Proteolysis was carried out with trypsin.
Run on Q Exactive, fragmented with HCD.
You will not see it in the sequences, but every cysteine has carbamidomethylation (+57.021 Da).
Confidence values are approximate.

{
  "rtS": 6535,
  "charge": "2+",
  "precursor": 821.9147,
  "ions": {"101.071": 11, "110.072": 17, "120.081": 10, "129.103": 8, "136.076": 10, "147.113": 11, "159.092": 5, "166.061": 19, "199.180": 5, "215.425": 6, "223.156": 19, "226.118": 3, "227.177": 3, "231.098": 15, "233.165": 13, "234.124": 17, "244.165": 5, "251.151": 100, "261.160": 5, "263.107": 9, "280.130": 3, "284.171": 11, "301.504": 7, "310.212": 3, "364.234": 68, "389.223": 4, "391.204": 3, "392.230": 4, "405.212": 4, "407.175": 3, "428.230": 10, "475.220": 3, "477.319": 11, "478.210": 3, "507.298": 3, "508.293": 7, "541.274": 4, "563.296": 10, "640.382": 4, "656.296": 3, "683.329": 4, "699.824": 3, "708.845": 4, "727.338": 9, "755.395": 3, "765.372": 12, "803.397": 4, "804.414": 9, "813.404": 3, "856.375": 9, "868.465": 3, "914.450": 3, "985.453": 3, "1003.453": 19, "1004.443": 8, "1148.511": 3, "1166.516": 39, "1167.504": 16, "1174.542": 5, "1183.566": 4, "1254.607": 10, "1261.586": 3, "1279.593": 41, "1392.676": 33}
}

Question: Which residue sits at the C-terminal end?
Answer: K, lysine.

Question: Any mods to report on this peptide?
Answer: Nope.

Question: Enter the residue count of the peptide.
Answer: A total of 13 residues.

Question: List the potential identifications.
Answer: {"LHILYFEADEQHK": "99%"}

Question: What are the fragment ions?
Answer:
  101.071 immonium Q
  110.072 immonium H
  120.081 immonium F
  129.103 y1-H2O
  136.076 immonium Y
  147.113 y1
  199.180 int. IL-CO
  223.156 a2
  227.177 int. IL
  251.151 b2
  284.171 y2
  364.234 b3
  477.319 b4
  541.274 y4
  640.382 b5
  656.296 y5
  727.338 y6
  765.372 y12²⁺
  813.404 prec-NH3²⁺
  856.375 y7
  1003.453 y8
  1148.511 y9-H2O
  1166.516 y9
  1261.586 y10-H2O
  1279.593 y10
  1392.676 y11

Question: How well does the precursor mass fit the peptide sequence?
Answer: m/z calculated: 821.9148. Resulting error: -0.2 ppm.

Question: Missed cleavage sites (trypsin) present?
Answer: Missed sites: 0.

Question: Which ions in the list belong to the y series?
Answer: y1, y2, y4, y5, y6, y7, y8, y9, y10, y11 and y12.

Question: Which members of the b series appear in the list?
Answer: b2, b3, b4 and b5.